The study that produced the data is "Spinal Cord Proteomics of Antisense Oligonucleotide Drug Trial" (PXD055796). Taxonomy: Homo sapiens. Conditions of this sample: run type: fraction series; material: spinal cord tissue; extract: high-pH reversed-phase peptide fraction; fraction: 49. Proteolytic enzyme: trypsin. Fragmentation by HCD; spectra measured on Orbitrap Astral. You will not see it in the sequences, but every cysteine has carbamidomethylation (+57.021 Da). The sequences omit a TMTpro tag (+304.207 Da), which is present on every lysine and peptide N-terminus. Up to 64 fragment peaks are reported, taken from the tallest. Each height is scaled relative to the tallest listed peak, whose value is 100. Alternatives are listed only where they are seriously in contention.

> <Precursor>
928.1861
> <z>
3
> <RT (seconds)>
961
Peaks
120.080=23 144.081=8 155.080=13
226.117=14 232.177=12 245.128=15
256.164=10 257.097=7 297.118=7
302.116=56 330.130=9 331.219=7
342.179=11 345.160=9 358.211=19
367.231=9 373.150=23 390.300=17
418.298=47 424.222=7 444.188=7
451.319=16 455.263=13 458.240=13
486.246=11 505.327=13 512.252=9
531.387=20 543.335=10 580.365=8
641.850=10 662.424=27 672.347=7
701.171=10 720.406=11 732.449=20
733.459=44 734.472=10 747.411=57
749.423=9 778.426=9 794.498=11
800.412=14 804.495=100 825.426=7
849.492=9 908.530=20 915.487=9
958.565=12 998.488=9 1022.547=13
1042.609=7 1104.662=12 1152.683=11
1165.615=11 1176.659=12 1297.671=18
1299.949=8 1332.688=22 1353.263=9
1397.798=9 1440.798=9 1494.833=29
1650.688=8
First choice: ILMAAPGM[+15.9949]AIPPFIMNTLEK [99%]
Formula: C115[13C]14H214N24[15N]4O32S3; Calculated monoisotopic mass: 2781.5492 Da; Error: -4.6 ppm; Intensity explained: 57%; Species: Homo sapiens; Residues whose order the peaks leave open: P6-G7, M8-A9, P11-F13, I14-M15, T17-L18
Peak assignments:
804.495 → b5
747.411 → y10 2+
302.116 → int PGM[+15.9949]
418.298 → b1
733.459 → b4
662.424 → b3
120.080 → imm F
908.530 → y5
531.387 → b2
358.211 → int PFI
390.300 → a1
451.319 → y1
245.128 → int PF
226.117 → int APG
1022.547 → y6-NH3
455.263 → int IPPF
155.080 → int PG
958.565 → b7
1176.659 → b9
1152.683 → y7
794.498 → y4
342.179 → int PPF
641.850 → y8-NH3 2+
580.365 → y2